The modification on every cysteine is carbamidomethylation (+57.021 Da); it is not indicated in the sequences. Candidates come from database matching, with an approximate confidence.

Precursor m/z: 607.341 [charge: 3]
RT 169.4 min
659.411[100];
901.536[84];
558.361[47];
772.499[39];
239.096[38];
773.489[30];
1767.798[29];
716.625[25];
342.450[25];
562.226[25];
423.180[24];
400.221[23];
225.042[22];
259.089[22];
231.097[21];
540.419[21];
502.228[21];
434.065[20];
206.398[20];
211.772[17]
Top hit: TELDSFLIEITANILK (high, 90%)
Monoisotopic mass: 1818.9979 Da; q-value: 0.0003; Species: Mus musculus; Residues whose order the peaks leave open: T1-E2, L3-I8, A12-K16
Peaks accounted for:
558.36,y5
659.41,y6
772.50,y7
901.54,y8
231.10,b2
400.22,int(ITAN)

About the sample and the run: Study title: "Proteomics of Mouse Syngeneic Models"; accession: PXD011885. The specimen is from Mus musculus. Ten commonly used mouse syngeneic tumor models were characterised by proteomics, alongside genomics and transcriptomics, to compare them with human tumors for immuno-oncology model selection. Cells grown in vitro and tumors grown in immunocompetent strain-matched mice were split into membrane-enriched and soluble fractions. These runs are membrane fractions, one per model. The sample: strain: EMT6; tumor type: breast cancer; extract: membrane-enriched fraction. Cleavage enzyme: trypsin. These are HCD spectra acquired on Q Exactive.